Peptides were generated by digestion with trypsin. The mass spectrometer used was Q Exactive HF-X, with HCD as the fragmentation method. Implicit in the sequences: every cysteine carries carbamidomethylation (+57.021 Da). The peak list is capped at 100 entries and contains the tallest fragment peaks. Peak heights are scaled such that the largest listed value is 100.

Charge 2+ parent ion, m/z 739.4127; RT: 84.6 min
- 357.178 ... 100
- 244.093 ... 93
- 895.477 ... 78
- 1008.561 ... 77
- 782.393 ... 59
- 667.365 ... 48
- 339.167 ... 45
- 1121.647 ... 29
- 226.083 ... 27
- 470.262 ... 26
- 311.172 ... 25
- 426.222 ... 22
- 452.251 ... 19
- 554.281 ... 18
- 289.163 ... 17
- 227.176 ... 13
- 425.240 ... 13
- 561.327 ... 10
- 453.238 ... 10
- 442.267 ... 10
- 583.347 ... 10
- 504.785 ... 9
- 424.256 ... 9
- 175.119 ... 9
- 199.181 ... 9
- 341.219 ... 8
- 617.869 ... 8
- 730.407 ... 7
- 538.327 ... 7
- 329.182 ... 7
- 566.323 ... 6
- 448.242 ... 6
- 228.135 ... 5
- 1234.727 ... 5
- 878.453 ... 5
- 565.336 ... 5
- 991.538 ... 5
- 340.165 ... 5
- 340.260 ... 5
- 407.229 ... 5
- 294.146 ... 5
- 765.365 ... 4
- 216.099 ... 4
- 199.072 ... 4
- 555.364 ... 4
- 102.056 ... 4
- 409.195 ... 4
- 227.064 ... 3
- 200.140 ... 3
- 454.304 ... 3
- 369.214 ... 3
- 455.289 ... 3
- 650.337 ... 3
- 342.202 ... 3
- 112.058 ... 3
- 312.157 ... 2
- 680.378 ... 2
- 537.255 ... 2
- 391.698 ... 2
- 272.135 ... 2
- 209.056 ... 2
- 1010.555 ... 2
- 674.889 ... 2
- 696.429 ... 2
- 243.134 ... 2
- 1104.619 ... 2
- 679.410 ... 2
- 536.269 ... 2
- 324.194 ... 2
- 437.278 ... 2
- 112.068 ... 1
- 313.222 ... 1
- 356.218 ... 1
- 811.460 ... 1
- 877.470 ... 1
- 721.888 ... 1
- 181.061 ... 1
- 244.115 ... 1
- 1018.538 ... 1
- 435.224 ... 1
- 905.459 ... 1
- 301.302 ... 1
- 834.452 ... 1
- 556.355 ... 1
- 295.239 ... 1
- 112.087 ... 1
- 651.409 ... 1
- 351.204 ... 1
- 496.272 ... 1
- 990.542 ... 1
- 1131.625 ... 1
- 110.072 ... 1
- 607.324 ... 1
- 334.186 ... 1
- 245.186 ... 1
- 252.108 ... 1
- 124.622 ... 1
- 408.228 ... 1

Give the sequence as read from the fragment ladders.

For the precursor at m/z 739.4127 in charge state 2+, the neutral mass is 1476.811 Da.

With water plus a proton (19.018) as the starting point, the y ladder from the C-terminus reads:
y1 175.119: +156.101 = R
y2 289.163: +114.044 = N
y3 426.222: +137.059 = H
y4 554.281: +128.059 = Q
y5 667.365: +113.084 = L/I
y6 782.393: +115.028 = D
y7 895.477: +113.084 = L/I
y8 1008.561: +113.084 = L/I
y9 1121.647: +113.086 = L/I
y10 1234.727: +113.080 = L/I
Intact peptide (MH+) less the final y ion: 243.09 = maybe D + Q, or E + N, or G + W; order not shown

Stepping through the b ions from the N-terminus, beginning from a proton (1.007):
b2 244.093: +243.086 = maybe D + Q, or E + N, or G + W; order not shown
b3 357.178: +113.085 = L/I
b4 470.262: +113.084 = L/I
b5 583.347: +113.085 = L/I
b6 696.429: +113.082 = L/I
b7 811.460: +115.031 = D

The steps fix <243.086>LLLLDLQHNR, where a mass stands for residues that they leave open. Leu and Ile weigh the same, so both are written L.

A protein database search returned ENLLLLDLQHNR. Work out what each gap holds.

Gap 243.086 -> EN (243.086)
Its calculated mass is 1476.805 Da, and the precursor gives 1476.811.

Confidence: 99%
Peak labels:
- a1, 102.06
- imm(H), 110.07
- imm(R-NH3), 112.09
- y1, 175.12
- LL-CO internal, 199.18
- NL-CO internal, 200.14
- a2, 216.10
- b2-H2O, 226.08
- b2-NH3, 227.06
- LL internal, 227.18
- NL internal, 228.14
- b2, 244.09
- HN internal, 252.11
- y2-NH3, 272.14
- y2, 289.16
- a3, 329.18
- b3-H2O, 339.17
- LLL internal, 340.26
- NLL internal, 341.22
- LLD internal, 342.20
- b3, 357.18
- y6 2+, 391.70
- y3-NH3, 409.20
- y3, 426.22
- a4, 442.27
- y7 2+, 448.24
- b4-H2O, 452.25
- b4-NH3, 453.24
- NLLL internal, 454.30
- LLLD internal, 455.29
- b4, 470.26
- y8-NH3 2+, 496.27
- y8 2+, 504.79
- y4-H2O, 536.27
- y4-NH3, 537.26
- y4, 554.28
- y9 2+, 561.33
- b5-H2O, 565.34
- b5-NH3, 566.32
- b5, 583.35
- y10 2+, 617.87
- y5-NH3, 650.34
- y5, 667.37
- y11 2+, 674.89
- b6-NH3, 679.41
- b6, 696.43
- p-H2O 2+, 730.41
- y6-NH3, 765.37
- y6, 782.39
- b7, 811.46
- y7-H2O, 877.47
- y7-NH3, 878.45
- y7, 895.48
- y8-H2O, 990.54
- y8-NH3, 991.54
- y8, 1008.56
- y9-NH3, 1104.62
- y9, 1121.65
- y10, 1234.73